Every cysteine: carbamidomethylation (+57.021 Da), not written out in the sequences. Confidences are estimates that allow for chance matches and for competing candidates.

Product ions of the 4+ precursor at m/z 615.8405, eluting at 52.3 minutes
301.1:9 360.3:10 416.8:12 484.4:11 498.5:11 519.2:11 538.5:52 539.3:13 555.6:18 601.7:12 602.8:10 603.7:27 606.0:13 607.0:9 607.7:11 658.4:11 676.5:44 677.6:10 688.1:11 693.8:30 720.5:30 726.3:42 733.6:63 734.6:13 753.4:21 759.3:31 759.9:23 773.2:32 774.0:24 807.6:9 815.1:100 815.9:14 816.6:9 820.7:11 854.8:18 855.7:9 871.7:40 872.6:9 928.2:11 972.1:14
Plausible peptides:
#1 GKVPHSLIYNIYPYLEEIRR (prob. 0.99)
Modified residues: none | Error: +0.2 ppm | Backbone bonds with an ion: 9 of 19 | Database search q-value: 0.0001 | Protein: Small ribosomal subunit protein uS5 C-terminal domain-containing protein (Tb10.70.0530, Q38AX6) | Measured neutral mass: 2459.333 Da | Stretches of unproven order: G1-K2, P4-H5, I11-Y12, P13-R20
Ions assigned:
mz,ion
360.3,b7^2+
416.8,b8^2+
519.2,b5
538.5,y8^2+
555.6,b10^2+
606.0,b6
676.5,y10^2+
693.8,y16^3+ or b12^2+
726.3,y17^3+
733.6,y11^2+
759.3,y18^3+
815.1,y6 or y12^2+
871.7,y13^2+
928.2,y14^2+

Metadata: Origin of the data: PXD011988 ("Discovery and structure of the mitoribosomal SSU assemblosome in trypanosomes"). The sample material stems from Trypanosoma brucei brucei TREU927. Conditions of this sample: strain: TREU927; material: affinity-purified mitoribosomal small subunit assembly intermediate. Digestion enzyme: trypsin. The mass spectrometer used for acquisition was LTQ Orbitrap Elite. Fragment tolerance: 0.5 m/z.